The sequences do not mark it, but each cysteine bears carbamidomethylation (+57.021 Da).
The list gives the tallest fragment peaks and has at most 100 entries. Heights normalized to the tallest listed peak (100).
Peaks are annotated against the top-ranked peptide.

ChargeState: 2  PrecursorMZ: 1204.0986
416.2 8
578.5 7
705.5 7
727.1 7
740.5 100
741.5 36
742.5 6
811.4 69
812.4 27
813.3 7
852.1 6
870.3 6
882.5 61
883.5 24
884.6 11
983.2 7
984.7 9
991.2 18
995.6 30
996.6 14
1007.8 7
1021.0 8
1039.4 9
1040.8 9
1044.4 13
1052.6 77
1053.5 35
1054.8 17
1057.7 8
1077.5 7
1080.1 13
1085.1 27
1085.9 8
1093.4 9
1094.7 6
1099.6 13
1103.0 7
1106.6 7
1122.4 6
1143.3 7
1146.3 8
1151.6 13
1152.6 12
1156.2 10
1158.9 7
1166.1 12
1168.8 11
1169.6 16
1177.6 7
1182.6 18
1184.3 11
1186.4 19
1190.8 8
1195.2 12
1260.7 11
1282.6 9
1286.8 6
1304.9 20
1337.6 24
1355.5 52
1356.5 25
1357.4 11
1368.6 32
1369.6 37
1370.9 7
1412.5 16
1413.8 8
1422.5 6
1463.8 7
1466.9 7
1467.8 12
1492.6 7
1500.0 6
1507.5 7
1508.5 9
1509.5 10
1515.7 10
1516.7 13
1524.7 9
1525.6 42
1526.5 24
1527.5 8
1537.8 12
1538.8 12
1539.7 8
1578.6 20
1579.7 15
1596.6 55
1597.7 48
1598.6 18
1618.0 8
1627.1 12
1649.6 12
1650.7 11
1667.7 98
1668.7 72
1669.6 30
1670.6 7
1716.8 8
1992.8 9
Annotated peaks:
mz,ion
416.2,y4
740.5,y7
741.5,y7 iso1
811.4,y8
812.4,y8 iso1
852.1,b7-H2O
870.3,b7
882.5,y9
883.5,y9 iso1
995.6,y10
996.6,y10 iso1
1052.6,y11
1053.5,y11 iso1
1151.6,y12
1195.2,p-H2O(2+)
1337.6,y14 or b12-H2O
1355.5,b12
1356.5,b12 iso1
1412.5,b13
1466.9,y15
1507.5,b14-H2O
1525.6,b14
1526.5,b14 iso1
1537.8,y16
1538.8,y16 iso1
1578.6,b15-H2O
1579.7,b15-H2O iso1
1596.6,b15
1597.7,b15 iso1
1649.6,b16-H2O
1650.7,b16-H2O iso1
1667.7,b16
1668.7,b16 iso1
Proposed peptide: DMLDTMYAEEGVGLAAPQVGVLK, very high
Mods: none
Calculated mass: 2406.1811 Da
Error: +0.6 ppm
Intensity explained: 59%
Bond coverage: 9 of 22
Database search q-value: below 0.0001

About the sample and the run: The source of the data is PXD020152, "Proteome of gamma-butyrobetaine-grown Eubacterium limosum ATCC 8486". The sample was sourced from Eubacterium limosum. The sample: strain: ATCC 8486; genome: CP019962.1; material: cells; treatment: gamma-butyrobetaine as growth substrate; dose: 50 mM; medium: defined anaerobic low salt medium. The proteins had been digested by trypsin. Acquired on Orbitrap Fusion. MS2 resolution: low (0.5 m/z tolerance).